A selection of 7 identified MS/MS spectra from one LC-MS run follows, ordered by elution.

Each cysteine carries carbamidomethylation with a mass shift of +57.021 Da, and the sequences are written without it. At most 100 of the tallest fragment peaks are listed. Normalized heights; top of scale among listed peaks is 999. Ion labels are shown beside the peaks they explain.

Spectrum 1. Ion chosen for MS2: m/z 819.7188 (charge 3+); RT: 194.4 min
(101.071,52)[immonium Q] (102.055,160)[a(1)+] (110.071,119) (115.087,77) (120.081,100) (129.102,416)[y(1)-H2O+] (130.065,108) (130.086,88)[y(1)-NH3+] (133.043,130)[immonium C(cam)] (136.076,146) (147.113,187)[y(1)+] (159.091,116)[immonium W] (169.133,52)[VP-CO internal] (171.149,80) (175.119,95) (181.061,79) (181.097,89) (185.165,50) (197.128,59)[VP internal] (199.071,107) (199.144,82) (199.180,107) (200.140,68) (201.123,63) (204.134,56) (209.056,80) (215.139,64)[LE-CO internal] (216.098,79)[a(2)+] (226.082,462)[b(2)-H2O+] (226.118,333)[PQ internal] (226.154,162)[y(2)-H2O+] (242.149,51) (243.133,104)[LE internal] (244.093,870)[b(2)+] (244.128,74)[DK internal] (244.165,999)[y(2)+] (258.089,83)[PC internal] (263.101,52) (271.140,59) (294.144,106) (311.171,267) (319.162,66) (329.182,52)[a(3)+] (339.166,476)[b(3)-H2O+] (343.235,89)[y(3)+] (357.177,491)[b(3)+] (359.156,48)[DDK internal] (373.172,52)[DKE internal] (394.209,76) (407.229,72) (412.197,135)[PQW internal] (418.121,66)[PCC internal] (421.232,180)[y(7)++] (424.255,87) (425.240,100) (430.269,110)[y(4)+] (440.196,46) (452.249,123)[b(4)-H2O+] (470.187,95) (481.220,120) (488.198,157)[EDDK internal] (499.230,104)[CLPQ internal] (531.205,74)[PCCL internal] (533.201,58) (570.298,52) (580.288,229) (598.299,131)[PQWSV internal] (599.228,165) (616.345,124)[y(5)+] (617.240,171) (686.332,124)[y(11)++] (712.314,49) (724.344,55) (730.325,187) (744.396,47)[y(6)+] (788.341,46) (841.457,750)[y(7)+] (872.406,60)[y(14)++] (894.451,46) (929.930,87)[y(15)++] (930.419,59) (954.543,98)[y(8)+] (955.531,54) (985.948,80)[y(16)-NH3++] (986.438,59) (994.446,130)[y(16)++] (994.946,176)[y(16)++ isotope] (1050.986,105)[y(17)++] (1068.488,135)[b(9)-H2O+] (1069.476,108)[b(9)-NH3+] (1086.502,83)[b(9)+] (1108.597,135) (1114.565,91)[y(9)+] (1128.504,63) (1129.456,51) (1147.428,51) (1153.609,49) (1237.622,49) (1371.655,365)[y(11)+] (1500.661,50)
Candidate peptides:
1) ENLLEDDKEPCCLPQWSVPK (99%)
Mods: only the fixed ones

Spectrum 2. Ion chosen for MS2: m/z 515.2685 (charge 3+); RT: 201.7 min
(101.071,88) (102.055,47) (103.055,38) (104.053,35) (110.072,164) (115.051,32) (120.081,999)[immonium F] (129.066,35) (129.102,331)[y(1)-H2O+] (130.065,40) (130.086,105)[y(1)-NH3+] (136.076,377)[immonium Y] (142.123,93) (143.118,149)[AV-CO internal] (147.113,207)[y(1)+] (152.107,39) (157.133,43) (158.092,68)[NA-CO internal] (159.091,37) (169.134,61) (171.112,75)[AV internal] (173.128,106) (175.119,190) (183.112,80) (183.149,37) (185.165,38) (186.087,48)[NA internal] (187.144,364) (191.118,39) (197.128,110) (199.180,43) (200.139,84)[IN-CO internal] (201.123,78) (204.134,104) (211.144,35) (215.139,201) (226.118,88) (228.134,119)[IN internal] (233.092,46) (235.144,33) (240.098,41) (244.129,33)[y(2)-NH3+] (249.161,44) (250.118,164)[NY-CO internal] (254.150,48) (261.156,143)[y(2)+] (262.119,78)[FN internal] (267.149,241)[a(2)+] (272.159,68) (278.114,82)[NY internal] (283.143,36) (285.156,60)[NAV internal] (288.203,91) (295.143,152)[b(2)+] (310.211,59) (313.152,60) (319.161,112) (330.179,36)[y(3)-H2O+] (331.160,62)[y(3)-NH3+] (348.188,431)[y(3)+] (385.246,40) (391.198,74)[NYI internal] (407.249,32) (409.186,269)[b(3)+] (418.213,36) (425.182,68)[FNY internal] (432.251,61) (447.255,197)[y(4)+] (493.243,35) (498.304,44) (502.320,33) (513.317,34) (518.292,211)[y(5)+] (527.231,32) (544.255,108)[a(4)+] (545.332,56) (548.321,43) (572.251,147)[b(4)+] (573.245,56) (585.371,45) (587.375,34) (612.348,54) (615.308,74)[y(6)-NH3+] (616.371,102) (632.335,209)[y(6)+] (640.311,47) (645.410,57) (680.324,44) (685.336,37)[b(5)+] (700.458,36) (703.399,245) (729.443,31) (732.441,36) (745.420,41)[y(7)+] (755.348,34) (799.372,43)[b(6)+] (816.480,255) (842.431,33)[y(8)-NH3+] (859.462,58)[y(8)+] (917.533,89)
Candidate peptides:
1) FFNYINLNAVSNK (99%)
Mods: none

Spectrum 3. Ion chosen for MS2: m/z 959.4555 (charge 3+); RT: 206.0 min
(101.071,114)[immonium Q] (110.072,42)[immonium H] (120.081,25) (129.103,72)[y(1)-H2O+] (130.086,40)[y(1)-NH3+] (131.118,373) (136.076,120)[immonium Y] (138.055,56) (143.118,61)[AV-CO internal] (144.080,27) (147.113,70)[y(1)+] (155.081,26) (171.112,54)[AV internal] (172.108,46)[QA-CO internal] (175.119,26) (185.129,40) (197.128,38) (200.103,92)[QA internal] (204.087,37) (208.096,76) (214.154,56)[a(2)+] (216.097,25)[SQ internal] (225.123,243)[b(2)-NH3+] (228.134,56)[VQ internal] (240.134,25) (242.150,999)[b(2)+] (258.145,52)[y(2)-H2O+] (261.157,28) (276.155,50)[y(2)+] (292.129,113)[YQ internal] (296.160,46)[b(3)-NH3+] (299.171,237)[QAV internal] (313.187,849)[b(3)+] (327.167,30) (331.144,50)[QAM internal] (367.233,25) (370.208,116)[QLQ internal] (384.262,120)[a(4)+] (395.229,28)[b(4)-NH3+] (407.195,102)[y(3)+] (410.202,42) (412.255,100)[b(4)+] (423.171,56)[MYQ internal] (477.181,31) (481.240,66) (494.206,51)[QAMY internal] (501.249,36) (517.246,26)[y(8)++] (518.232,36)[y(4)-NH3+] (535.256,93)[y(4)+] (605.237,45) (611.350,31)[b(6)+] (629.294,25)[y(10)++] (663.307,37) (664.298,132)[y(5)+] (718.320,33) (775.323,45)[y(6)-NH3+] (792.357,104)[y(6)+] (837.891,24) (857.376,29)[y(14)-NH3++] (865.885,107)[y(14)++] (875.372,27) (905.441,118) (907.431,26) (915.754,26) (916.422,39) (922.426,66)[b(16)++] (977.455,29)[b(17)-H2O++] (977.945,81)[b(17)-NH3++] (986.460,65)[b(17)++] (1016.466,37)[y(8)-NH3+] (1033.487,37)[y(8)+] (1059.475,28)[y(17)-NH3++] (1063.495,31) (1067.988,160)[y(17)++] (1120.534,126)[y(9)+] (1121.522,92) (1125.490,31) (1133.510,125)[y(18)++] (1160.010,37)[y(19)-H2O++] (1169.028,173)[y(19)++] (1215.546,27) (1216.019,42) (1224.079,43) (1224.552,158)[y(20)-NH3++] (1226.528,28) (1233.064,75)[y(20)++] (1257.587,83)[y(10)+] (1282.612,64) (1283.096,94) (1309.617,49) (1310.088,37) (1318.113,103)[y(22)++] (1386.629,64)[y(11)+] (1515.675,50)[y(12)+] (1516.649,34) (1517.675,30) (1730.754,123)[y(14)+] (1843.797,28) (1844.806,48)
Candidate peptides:
1) LQAVQAMYQISQEEHSQLQEQMEK (99%)
Mods: none

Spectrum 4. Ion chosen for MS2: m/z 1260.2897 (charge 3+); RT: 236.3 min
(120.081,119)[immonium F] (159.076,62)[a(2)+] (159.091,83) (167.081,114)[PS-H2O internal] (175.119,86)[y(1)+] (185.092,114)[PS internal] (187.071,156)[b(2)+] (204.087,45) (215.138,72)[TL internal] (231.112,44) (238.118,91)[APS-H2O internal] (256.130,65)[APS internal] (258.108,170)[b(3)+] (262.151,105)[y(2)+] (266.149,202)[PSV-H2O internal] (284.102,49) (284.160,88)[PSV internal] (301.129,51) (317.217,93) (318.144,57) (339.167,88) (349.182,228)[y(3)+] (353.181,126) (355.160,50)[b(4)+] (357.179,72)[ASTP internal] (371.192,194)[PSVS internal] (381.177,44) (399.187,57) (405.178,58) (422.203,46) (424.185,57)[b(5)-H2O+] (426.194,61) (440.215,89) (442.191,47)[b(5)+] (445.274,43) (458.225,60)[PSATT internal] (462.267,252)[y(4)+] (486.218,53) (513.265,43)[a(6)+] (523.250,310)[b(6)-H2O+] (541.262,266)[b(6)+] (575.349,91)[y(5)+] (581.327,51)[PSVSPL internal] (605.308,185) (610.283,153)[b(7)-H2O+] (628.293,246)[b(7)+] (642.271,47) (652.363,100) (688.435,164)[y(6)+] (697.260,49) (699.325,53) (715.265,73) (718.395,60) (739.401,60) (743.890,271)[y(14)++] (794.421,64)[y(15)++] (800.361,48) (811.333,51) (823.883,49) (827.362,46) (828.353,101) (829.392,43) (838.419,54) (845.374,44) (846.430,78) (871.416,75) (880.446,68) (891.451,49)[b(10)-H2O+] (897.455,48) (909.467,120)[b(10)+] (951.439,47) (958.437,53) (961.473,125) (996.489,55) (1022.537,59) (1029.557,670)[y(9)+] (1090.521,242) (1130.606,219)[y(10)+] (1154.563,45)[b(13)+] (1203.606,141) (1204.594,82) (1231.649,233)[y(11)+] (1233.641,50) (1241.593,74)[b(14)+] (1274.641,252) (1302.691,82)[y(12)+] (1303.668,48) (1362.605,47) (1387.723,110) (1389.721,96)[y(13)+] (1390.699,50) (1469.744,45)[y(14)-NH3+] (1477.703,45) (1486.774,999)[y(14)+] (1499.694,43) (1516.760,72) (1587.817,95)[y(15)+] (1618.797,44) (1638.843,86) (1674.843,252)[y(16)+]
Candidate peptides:
1) DAAPSVSPLASSASGAESSFTLASTPSATTPEDLILSSR (99%)
Mods: none

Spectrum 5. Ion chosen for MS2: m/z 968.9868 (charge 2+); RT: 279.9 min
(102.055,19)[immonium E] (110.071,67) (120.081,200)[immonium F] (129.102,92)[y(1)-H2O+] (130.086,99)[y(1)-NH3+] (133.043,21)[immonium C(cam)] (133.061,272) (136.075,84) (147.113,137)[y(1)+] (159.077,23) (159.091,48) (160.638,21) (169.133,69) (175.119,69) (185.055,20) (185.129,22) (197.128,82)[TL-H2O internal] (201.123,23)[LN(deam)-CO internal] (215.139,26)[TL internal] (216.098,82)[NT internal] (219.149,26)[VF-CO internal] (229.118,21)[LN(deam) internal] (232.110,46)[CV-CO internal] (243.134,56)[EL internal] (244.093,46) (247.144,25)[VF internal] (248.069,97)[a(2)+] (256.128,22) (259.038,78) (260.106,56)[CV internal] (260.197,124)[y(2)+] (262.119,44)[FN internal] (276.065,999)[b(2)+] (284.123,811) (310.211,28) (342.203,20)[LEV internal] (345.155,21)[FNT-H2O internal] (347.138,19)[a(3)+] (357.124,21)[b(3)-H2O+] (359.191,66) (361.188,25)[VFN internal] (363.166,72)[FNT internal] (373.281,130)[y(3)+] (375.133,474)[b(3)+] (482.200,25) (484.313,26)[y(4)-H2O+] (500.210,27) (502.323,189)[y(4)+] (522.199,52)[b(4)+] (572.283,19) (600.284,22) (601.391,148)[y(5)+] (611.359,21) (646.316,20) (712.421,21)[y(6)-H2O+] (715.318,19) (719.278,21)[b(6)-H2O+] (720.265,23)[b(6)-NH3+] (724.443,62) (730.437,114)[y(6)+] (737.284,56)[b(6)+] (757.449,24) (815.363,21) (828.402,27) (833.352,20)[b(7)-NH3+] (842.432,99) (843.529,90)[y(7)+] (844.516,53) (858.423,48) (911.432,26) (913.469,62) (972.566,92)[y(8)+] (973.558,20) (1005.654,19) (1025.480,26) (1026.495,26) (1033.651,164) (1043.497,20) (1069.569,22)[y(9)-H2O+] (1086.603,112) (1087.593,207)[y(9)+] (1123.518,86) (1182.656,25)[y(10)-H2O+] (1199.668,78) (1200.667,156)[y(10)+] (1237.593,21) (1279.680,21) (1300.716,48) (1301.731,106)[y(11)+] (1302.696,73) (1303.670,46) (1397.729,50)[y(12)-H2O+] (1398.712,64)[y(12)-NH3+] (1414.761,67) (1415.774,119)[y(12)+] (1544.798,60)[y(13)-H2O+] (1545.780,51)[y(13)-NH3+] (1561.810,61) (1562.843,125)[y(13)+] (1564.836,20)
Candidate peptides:
1) DCVFNTLN(deam)ELEVELLK (99%)
Mods: deamidation on N8

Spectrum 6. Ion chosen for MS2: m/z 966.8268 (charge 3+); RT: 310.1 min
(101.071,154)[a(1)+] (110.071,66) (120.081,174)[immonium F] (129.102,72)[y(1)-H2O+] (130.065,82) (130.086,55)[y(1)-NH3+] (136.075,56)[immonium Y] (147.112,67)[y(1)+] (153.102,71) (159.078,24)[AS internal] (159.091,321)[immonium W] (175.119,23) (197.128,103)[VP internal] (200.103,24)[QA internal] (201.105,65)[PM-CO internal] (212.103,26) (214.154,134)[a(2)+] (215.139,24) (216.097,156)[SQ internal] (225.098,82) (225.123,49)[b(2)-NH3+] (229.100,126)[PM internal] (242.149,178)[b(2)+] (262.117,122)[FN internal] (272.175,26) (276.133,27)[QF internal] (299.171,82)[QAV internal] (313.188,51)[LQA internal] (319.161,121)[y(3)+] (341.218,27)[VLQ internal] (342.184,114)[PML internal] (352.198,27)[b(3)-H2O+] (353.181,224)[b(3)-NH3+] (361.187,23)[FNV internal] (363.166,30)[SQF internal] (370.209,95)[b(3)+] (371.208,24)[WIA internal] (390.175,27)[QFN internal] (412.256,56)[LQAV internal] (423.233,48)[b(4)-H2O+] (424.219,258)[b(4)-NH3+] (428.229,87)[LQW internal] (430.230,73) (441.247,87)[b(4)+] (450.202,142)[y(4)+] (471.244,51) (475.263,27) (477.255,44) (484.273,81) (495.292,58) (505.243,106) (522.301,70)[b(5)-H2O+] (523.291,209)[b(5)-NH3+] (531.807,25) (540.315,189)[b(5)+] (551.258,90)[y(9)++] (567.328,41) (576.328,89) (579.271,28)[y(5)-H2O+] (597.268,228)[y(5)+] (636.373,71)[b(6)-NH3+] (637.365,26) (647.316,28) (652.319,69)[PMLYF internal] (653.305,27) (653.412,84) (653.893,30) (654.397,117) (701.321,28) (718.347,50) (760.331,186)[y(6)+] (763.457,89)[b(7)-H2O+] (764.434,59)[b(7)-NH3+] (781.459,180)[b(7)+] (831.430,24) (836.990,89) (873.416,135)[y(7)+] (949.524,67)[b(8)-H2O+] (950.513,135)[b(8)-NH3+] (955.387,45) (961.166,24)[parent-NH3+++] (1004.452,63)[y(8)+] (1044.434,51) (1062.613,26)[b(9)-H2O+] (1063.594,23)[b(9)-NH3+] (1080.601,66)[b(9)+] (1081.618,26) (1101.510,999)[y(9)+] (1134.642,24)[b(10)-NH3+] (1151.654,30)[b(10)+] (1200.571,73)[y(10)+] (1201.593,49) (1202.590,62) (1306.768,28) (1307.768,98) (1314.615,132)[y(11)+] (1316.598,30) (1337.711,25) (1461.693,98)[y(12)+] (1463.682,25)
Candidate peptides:
1) QLQAVLQWIAASQFNVPMLYFMGDK (99%)
Mods: none

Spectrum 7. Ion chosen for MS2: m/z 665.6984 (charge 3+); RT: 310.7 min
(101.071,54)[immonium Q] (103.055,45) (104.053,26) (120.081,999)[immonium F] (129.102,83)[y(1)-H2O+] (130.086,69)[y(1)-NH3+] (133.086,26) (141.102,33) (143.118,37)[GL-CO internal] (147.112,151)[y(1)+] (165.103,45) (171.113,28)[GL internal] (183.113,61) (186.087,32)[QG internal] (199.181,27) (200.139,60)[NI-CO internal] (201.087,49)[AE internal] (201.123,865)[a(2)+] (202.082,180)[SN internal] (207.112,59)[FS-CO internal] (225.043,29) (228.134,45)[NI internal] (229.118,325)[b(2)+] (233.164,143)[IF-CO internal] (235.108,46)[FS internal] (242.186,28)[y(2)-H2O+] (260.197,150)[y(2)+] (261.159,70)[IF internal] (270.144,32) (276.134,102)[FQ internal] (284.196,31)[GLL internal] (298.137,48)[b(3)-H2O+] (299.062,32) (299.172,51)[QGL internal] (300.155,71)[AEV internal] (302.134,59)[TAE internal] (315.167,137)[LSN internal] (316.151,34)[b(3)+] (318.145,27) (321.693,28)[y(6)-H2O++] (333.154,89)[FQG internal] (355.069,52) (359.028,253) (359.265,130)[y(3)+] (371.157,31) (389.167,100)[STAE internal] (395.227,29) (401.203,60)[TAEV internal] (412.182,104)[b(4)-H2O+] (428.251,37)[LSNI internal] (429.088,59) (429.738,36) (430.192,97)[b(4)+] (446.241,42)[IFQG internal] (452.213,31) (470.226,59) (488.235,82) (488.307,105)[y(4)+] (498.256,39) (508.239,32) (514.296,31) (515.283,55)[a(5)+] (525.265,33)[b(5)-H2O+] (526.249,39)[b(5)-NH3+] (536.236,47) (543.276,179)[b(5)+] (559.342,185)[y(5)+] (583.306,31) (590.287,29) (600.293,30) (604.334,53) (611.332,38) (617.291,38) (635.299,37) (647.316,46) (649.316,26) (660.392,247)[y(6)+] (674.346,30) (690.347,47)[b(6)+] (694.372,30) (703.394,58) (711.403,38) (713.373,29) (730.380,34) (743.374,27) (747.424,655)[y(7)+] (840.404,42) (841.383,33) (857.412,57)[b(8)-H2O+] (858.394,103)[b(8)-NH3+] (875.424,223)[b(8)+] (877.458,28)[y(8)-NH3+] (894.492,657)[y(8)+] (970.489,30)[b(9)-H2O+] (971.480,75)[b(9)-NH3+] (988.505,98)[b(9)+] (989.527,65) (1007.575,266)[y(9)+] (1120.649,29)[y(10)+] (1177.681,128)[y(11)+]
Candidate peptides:
1) DLSNIFQGLLFSTAEVLK (99%)
Mods: none

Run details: This one is from Homo sapiens. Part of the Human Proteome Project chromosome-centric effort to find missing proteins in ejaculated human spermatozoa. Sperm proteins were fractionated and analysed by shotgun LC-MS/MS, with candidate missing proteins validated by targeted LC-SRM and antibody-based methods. Recorded for this sample: material: ejaculated spermatozoa. enzyme=trypsin. Fragmentation | HCD.